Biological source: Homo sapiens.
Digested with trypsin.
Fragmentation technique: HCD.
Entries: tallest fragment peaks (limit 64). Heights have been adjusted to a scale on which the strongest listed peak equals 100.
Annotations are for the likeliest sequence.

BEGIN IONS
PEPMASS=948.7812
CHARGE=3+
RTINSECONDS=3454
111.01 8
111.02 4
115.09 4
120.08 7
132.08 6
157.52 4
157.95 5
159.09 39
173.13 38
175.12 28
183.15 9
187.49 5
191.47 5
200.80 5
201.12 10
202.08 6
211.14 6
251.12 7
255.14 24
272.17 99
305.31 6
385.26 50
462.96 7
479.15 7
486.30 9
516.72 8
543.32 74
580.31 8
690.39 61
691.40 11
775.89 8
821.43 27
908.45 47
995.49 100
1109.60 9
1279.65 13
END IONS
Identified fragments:
y1: 175.12
y2: 272.17
y3: 385.26
y4: 486.30
y5: 543.32
y6: 690.39
y7: 821.43
y9: 995.49
y12: 1279.65
b2: 201.12
y2-NH3: 255.14
a2: 173.13
int. PL-CO: 183.15
int. SN: 202.08
int. PL: 211.14
imm(F): 120.08
imm(W): 159.09
Peptide: SISNTSSGSMSPLWEGNLSSMFGTLPR selected as M+1
How sure: 90%
Matched intensity: 79%
Cleavages seen: 10 of 26
Species: Homo sapiens
Residues the ladder does not order: S1-I2, S3-E15, G16-L18